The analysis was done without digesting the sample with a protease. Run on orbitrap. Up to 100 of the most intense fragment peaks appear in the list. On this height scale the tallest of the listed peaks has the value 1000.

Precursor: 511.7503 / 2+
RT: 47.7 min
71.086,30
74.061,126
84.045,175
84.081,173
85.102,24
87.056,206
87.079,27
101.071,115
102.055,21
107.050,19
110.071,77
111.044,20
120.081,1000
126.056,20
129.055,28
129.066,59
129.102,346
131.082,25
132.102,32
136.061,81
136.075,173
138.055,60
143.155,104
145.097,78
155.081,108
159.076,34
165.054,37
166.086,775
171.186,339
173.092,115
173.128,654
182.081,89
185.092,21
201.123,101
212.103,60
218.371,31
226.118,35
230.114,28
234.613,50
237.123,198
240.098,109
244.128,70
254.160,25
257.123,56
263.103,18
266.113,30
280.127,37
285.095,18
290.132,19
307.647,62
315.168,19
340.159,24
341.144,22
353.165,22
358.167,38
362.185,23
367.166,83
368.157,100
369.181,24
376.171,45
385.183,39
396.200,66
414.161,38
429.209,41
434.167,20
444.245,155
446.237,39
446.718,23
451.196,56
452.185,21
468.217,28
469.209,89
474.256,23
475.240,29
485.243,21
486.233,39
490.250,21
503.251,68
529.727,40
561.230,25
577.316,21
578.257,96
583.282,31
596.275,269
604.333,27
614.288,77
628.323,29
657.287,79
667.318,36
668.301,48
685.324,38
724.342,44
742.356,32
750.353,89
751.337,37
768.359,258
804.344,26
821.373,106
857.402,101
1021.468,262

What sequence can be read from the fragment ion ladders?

The neutral mass calculated from the precursor m/z 511.7503 and charge 2+ is 1021.486 Da.

b ladder from the N-terminus, baseline proton = 1.007:
b2 257.123: +256.116 = a gap consistent with Q + Q
b3 385.183: +128.060 = Q
b4 486.233: +101.050 = T
b5 614.288: +128.055 = Q
b6 685.324: +71.036 = A
b8 857.402: +172.078 = a gap that could be A + T
Spacing between the final b ion and MH+ minus water: 147.08 = F

These steps get as far as [gap 256.116]QTQA[gap 172.078]F, leaving the gaps open.

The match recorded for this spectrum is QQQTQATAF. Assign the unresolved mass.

256.116 Da is QQ, whose residues add up to 256.117.
172.078 Da is TA, whose residues add up to 172.085.
The peptide's calculated mass is 1021.483 Da.

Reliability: very strong
Assigned peaks:
imm. F 120.081
y1 166.086
b5-H2O 596.275
b7-H2O 768.359
y2 237.123
imm. Q-NH3 84.045
imm. T 74.061
a1 101.071
b2-NH3 240.098
b8 857.402
b3-NH3 368.157
b4-NH3 469.209
b3-H2O 367.166
b5 614.288
int(ATA) 244.128
b2 257.123
b6-NH3 668.301
int(QTQA) 429.209
b3 385.183
b4 486.233
b6 685.324
b6-H2O 667.318
int(ATA-H2O) 226.118
b4-H2O 468.217